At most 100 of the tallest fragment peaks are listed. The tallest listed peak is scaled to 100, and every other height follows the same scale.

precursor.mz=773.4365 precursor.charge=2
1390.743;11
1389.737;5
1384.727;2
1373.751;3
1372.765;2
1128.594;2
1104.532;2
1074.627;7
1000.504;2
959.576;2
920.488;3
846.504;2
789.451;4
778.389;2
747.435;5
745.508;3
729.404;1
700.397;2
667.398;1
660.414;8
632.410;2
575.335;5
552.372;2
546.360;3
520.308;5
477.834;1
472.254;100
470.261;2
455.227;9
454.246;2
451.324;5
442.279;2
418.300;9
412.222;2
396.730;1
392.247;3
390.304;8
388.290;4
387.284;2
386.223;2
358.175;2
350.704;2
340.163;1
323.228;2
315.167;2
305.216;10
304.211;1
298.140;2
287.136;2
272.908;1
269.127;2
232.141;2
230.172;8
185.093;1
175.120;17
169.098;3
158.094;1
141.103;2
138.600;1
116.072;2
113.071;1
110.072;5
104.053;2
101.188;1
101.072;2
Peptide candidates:
1. [+304.2071]-IQGGSVLDPAER [near certain, 99%]
Calculated monoisotopic mass: 1544.8483 Da
Precursor neutral mass: 1544.858 Da
Order not shown by the fragments: G3-S5, L7-D8, P9-E11
Assignments:
immonium Q	101.072
int. PA-CO	141.103
y1-NH3	158.094
int. PA	169.098
y1	175.120
y2-NH3	287.136
int. PAE	298.140
whole tag	305.216
y3-NH3	358.175
a1	390.304
b1	418.300
y4-H2O	454.246
y4-NH3	455.227
y4	472.254
b2	546.360
b5	747.435
b6	846.504
y10	1000.504

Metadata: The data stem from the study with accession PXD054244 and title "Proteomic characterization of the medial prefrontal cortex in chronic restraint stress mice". Species of origin: Mus musculus. Conditions of this sample: material: medial prefrontal cortex. Cleaved with trypsin. The instrument used was Orbitrap Fusion Lumos.